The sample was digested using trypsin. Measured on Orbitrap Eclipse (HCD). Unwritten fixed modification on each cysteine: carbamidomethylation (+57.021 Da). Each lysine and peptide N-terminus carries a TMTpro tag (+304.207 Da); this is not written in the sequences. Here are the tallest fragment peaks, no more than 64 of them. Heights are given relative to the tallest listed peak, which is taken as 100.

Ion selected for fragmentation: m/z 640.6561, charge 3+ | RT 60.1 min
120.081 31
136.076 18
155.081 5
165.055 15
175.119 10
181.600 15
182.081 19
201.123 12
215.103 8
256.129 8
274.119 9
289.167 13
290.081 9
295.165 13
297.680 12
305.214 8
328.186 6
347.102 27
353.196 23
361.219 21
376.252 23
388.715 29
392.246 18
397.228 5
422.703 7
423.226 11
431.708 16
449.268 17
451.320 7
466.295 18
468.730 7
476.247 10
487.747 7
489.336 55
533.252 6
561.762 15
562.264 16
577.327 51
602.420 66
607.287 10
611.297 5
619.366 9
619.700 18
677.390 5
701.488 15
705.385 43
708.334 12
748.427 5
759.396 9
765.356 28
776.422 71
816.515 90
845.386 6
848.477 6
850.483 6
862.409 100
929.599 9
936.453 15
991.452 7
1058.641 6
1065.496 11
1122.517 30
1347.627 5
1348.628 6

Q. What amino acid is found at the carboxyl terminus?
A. Tyrosine [Y].

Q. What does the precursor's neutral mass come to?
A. 1918.946 Da [(m/z − 1.00728) × 3].

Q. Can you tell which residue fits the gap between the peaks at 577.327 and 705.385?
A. The gap is 128.058, which matches glutamine (Q), residue mass 128.059.

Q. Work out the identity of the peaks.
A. [(182.081, "y1 +Y"), (295.165, "y2 +L"), (392.246, "b1 +S"), (449.268, "b2 +G"), (577.327, "b3 +Q"), (705.385, "b4 +Q"), (776.422, "b5 +A"), (936.453, "b6 +C"), (1065.496, "b7 +E"), (1122.517, "b8 +G"), (759.396, "b5-NH3"), (1347.627, "b11-H2O"), (677.390, "a4"), (748.427, "a5"), (347.102, "internal-CEG"), (120.081, "imm(F)"), (136.076, "imm(Y)"), (305.214, "tag ion"), (1348.628, "b11-H2O isotope")]

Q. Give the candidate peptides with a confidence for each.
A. SGQQACEGVGSFLLY
How sure: firm

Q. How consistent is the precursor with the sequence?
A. Using the theoretical m/z of 640.6546, one obtains an error of +2.4 ppm.

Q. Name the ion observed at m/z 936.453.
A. m/z 936.453 is assigned as b6, that is, the first 6 residues (SGQQAC), charge 1+.

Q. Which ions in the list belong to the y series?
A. y1 and y2.